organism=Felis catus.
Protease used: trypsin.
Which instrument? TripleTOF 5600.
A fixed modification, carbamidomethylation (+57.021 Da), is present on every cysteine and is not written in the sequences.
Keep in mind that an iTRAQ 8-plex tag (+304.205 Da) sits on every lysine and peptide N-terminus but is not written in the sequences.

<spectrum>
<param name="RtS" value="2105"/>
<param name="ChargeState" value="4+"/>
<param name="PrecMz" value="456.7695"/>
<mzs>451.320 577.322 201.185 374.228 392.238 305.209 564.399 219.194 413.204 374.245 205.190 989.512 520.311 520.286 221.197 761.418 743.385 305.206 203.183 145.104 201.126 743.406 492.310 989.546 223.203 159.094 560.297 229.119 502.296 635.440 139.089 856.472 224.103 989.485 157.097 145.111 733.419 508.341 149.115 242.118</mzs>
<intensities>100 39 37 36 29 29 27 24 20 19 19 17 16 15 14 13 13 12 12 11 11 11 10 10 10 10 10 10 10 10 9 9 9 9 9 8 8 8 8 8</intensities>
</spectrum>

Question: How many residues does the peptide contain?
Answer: The peptide is 12 residues long.

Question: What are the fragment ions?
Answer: 451.320: y1 +K; 564.399: y2 +L; 635.440: y3 +A; 392.238: b1 +S; 520.311: b2 +Q; 577.322: b3 +G; 761.418: b5 +PS; 989.512: b7 +LD; 502.296: b2-H2O; 560.297: b3-NH3; 743.406: b5-H2O; 856.472: b6-H2O; 492.310: a2; 229.119: int(LD); 413.204: int(PSLD); 305.209: whole tag

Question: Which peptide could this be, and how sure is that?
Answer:
  SQGPSLDLSALK - 0.99